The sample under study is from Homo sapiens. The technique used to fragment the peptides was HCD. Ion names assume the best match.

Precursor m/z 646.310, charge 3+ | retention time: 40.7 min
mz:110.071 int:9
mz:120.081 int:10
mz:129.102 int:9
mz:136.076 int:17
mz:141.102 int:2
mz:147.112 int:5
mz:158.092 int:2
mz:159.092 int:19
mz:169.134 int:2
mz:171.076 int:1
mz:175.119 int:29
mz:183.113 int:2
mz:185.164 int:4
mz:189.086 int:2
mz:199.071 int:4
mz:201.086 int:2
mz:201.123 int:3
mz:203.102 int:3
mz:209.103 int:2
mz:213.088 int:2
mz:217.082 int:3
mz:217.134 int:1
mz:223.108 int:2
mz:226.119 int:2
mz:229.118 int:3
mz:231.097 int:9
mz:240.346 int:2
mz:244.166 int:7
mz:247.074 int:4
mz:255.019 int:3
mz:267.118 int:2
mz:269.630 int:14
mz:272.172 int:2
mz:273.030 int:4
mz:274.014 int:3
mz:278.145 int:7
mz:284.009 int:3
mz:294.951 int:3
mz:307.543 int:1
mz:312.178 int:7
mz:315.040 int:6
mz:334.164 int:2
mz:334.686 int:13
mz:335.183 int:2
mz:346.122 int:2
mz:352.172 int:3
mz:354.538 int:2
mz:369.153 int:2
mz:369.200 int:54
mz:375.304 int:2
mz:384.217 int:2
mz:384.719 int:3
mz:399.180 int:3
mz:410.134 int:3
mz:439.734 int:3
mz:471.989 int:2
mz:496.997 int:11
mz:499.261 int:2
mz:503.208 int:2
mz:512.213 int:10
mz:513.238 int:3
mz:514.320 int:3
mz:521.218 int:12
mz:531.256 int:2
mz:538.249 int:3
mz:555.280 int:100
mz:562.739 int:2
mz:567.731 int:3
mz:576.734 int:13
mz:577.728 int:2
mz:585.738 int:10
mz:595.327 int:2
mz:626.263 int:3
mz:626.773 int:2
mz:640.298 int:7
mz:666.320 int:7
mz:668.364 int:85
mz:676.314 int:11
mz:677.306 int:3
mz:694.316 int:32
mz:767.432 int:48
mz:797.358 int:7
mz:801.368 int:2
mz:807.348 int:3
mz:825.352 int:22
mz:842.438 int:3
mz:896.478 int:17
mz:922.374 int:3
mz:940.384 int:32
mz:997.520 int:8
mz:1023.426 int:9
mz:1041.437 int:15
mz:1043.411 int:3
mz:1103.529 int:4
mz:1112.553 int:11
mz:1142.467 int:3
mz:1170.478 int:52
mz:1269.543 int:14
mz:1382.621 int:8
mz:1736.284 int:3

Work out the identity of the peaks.
* 175.119 = y1 +R
* 312.178 = y2 +H
* 369.200 = y3 +G
* 555.280 = y4 +W
* 278.145 = y4^2
* 668.364 = y5 +L
* 334.686 = y5^2
* 767.432 = y6 +V
* 384.217 = y6^2
* 896.478 = y7 +E
* 997.520 = y8 +T
* 499.261 = y8^2
* 1112.553 = y9 +D
* 201.086 = b2 +Q(deam)A
* 531.256 = b5 +RSS
* 694.316 = b6 +Y
* 825.352 = b7 +M
* 940.384 = b8 +D
* 1041.437 = b9 +T
* 521.218 = b9^2
* 1170.478 = b10 +E
* 585.738 = b10^2
* 1269.543 = b11 +V
* 1382.621 = b12 +L
* 158.092 = y1-NH3
* 352.172 = y3-NH3
* 538.249 = y4-NH3
* 269.630 = y4-NH3^2
* 439.734 = y7-H2O^2
* 513.238 = b5-H2O
* 676.314 = b6-H2O
* 807.348 = b7-H2O
* 922.374 = b8-H2O
* 1023.426 = b9-H2O
* 512.213 = b9-H2O^2
* 576.734 = b10-H2O^2
* 626.263 = b11-H2O^2
* 626.773 = b11-NH3^2
* 666.320 = a6
* 797.358 = a7
* 640.298 = prec-H2O^3
* 189.086 = int. DT-CO
* 199.071 = int. DT-H2O
* 201.123 = int. EV-CO
* 203.102 = int. TE-CO
* 213.088 = int. TE-H2O
* 217.082 = int. DT
* 229.118 = int. EV
* 231.097 = int. TE
* 247.074 = int. MD
* 346.122 = int. DTE
* 110.071 = imm H
* 136.076 = imm Y
* 159.092 = imm W

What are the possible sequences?
1. Q(deam)ARSSYMDTEVLWGHR (90%)

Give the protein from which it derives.
G protein-activated inward rectifier potassium channel 4 (KCNJ5, P48544), residues 317 to 332.